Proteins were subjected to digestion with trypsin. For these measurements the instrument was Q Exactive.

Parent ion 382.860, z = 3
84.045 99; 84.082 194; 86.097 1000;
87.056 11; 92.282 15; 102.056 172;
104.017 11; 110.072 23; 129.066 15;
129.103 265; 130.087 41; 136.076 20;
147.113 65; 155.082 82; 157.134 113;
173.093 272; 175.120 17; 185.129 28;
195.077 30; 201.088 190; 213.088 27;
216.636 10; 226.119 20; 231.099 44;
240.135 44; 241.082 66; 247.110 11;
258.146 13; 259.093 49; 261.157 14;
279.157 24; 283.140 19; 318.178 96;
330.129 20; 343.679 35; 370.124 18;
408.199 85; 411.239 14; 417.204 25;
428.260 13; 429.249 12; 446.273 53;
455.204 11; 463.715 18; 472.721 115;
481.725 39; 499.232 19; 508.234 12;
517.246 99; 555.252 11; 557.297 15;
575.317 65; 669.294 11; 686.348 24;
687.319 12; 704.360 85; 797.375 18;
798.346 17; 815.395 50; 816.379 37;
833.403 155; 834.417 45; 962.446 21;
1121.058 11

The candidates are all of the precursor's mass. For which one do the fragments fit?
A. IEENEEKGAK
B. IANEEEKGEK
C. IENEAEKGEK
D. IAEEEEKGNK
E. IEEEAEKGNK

D, peptide IAEEEEKGNK.

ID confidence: secure
Labelled peaks:
86.097,L/I immonium
173.093,AE-CO internal
129.103,y_1-H2O
84.082,K-NH3 immonium
201.088,AE internal
102.056,E immonium
833.403,y_7
472.721,y_8-H2O^2+
157.134,a_2
84.045,E-H2O immonium
517.246,y_9^2+
318.178,y_3
704.360,y_6
408.199,y_7-H2O^2+
241.082,EE-H2O internal
575.317,y_5
147.113,y_1
446.273,y_4
815.395,y_7-H2O
259.093,EE internal
231.099,EE-CO internal
240.135,EK-H2O internal
130.087,y_1-NH3
481.725,y_8^2+
816.379,y_7-NH3
343.679,y_6-H2O^2+
185.129,b_2
417.204,y_7^2+
279.157,y_5-H2O^2+
686.348,y_6-H2O
962.446,y_8
330.129,AEE internal
261.157,y_2
428.260,y_4-H2O
258.146,EK internal
429.249,y_4-NH3
87.056,N immonium